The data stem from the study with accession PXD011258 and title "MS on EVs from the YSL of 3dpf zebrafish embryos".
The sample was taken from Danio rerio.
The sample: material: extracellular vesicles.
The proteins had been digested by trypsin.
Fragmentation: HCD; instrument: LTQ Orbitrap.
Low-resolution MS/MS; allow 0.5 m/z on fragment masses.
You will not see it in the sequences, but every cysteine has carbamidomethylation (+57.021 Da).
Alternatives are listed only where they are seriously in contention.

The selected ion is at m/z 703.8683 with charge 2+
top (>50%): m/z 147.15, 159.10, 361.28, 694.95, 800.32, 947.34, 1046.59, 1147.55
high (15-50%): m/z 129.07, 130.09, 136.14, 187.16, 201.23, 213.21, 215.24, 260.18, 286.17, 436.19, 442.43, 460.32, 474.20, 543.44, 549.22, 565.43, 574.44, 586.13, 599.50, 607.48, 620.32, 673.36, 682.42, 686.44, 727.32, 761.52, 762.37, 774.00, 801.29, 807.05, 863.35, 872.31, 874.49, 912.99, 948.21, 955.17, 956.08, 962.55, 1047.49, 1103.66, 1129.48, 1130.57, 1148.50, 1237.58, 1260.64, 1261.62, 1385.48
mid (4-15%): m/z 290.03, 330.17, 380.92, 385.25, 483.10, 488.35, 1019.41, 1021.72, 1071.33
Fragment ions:
147.15  y(1) +K
260.18  y(2) +L
361.28  y(3) +T
460.32  y(4) +V
607.48  y(5) +F
800.32  b(7)
947.34  b(8) +F
1046.59  b(9) +V
1147.55  b(10) +T
574.44  b(10)^2
1260.64  b(11) +L
129.07  y(1)-H2O
1129.48  b(10)-H2O
474.20  b(8)^2 or y(8)-H2O^2
694.95  p-H2O^2
801.29  b(7) iso1
948.21  b(8) iso1
1047.49  b(9) iso1
1148.50  b(10) iso1
1261.62  b(11) iso1
Best match: [Acetyl]-RTAAENDFVTLK
ID confidence: 0.35
Close rivals: n/a
Measured neutral mass: 1405.722 Da